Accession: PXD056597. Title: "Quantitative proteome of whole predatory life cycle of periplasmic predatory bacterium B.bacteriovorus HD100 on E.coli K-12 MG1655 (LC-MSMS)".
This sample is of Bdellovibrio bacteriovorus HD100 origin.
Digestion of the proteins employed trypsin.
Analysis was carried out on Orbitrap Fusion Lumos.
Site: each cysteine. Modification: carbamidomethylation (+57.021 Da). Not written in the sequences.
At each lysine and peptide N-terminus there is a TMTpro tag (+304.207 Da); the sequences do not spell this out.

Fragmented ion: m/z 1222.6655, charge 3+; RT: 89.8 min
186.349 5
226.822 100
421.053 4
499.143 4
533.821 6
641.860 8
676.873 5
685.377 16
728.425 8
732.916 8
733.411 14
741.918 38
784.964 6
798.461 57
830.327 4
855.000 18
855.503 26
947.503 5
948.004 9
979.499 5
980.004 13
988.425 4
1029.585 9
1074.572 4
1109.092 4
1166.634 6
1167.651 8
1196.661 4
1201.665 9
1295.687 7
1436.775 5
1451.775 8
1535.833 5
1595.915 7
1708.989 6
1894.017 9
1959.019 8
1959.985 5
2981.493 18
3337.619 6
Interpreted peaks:
* 798.46 = b9(2+)
* 741.92 = b8(2+)
* 855.50 = b10(2+) iso1
* 855.00 = b10(2+)
* 685.38 = b7(2+)
* 733.41 = b8-NH3(2+)
* 948.00 = y17-CH4SO(2+) iso1
* 1029.59 = y9
* 1451.78 = y13
* 641.86 = b6(2+)
* 732.92 = b8-H2O(2+)
* 1295.69 = y11
* 1595.92 = b9
* 1166.63 = y10
* 1708.99 = b10
* 533.82 = b4(2+)
* 947.50 = y17-CH4SO(2+)
* 979.50 = y17(2+)
Candidate peptides:
1. VKDDSESLLLPVYM(+15.99)GVEHNAASWLVLR: 90%
Modifications: oxidation on M14
Monoisotopic mass: 3664.9784 Da
Precursor error: -1.0 ppm
Bonds covered: 10 of 26
Source protein: Major outer membrane protein (Bd0427, Q6MQN4)
Residues: 259-285
Organism: Bdellovibrio bacteriovorus
Stretches of unproven order: V1-D4, S5-E6, P11-M14, G15-V16, N19-R27